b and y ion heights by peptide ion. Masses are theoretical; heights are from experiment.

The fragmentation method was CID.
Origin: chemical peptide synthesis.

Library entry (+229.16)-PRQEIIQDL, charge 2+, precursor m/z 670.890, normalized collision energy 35
	605.343 100% = b8^2+
	547.830 28% = b7^2+
	966.593 15% = b6
	483.324 11% = b2
	853.509 10% = b5
	370.716 7% = b4^2+
	427.258 7% = b5^2+
	740.425 5% = b4
	1094.652 4% = b7
	375.187 2% = y3
	488.271 2% = y4
	611.383 2% = b3

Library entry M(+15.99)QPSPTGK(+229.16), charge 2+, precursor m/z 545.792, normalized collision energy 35
	815.482 100% = y6
	276.101 32% = b2
	631.398 31% = y4
	408.245 24% = y6^2+
	433.297 20% = y2
	658.286 14% = b6
	460.186 13% = b4
	376.276 11% = y1
	316.202 9% = y4^2+
	534.345 8% = y3
	472.274 5% = y7^2+
	718.430 4% = y5
	373.154 2% = b3
	715.308 2% = b7
	359.718 1% = y5^2+

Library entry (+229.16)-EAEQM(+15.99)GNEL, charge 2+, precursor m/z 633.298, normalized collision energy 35
	559.292 100% = b3
	687.351 75% = b4
	834.386 50% = b5
	579.244 42% = y5
	1005.451 42% = b7
	375.187 25% = y3
	430.250 17% = b2
	432.209 17% = y4
	707.303 17% = y6
	891.408 17% = b6
	359.213 8% = b1
	836.345 8% = y7

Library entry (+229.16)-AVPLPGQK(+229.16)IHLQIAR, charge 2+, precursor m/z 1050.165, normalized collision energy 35
	850.526 100% = y7
	1700.053 89% = y13
	1489.917 53% = y11
	745.462 48% = y11^2+
	400.276 40% = b2
	900.064 34% = y14^2+
	610.413 18% = b4
	737.442 15% = y6
	301.207 11% = b1
	871.048 11% = b12^2+
	963.109 11% = b14^2+
	1362.887 9% = b9
	487.299 6% = y4
	927.590 6% = b13^2+
	600.383 5% = y5
	1249.803 5% = b8
	1925.210 5% = b14
	497.328 4% = b3
	668.425 4% = y9^2+
	750.477 4% = b10^2+
	1207.784 4% = y8
	1613.030 4% = b11
	1799.122 4% = y14
	802.004 3% = y12^2+
	807.019 3% = b11^2+
	892.545 3% = b7
	1335.842 3% = y9
	1392.864 3% = y10
	1499.946 3% = b10
	1741.089 3% = b12
	359.240 2% = y3
	707.465 2% = b5
	1603.000 2% = y12
	1854.173 2% = b13
	604.395 1% = y8^2+
	696.935 1% = y10^2+
	764.487 1% = b6

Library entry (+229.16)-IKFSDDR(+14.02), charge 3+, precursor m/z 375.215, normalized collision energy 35
	327.148 100% = y5^2+
	471.349 67% = b2
	506.221 50% = y4
	353.228 24% = b4^2+
	419.188 20% = y3
	653.289 18% = y5
	236.178 16% = b2^2+
	189.135 13% = y1
	304.162 9% = y2
	309.712 6% = b3^2+
	343.254 5% = b1
	410.742 4% = b5^2+
	253.614 2% = y4^2+
	468.255 2% = b6^2+
	618.418 1% = b3